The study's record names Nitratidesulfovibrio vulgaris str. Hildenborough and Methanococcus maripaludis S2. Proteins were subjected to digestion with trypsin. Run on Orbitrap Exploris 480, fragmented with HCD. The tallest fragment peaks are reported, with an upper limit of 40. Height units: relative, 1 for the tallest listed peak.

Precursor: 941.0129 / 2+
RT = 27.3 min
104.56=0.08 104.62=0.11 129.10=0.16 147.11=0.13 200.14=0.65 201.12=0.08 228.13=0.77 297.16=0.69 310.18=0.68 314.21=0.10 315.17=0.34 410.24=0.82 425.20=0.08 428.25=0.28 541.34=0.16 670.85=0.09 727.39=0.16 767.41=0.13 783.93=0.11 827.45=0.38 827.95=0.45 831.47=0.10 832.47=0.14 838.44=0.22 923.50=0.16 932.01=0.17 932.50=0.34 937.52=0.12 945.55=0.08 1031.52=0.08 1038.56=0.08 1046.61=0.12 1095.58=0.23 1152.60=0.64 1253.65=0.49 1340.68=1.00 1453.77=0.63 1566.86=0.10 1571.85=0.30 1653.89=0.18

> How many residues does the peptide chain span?
It contains 18 residues.

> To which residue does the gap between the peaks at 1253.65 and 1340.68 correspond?
Delta = 87.03; match: serine (S) (residue mass 87.03).

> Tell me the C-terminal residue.
Residue: lysine (K).

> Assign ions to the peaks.
129.10 is y1-18, 147.11 is y1, 200.14 is a2, 201.12 is int. IS, 228.13 is b2, 297.16 is b3-18, 310.18 is y2, 314.21 is int. ISI, 315.17 is b3, 410.24 is b4-18, 425.20 is y3, 428.25 is b4, 541.34 is b5, 670.85 is y13(2+), 727.39 is y14(2+), 767.41 is y6, 783.93 is y15(2+), 827.45 is y16(2+), 827.95 is y16(2+) isotope, 838.44 is y7, 932.01 is precursor-18(2+), 932.50 is precursor-17(2+), 937.52 is y8, 1038.56 is y9, 1095.58 is y10, 1152.60 is y11, 1253.65 is y12, 1340.68 is y13, 1453.77 is y14, 1566.86 is y15, 1571.85 is b16, 1653.89 is y16

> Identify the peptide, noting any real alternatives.
NISILSTGGTVASRVDYK - almost certain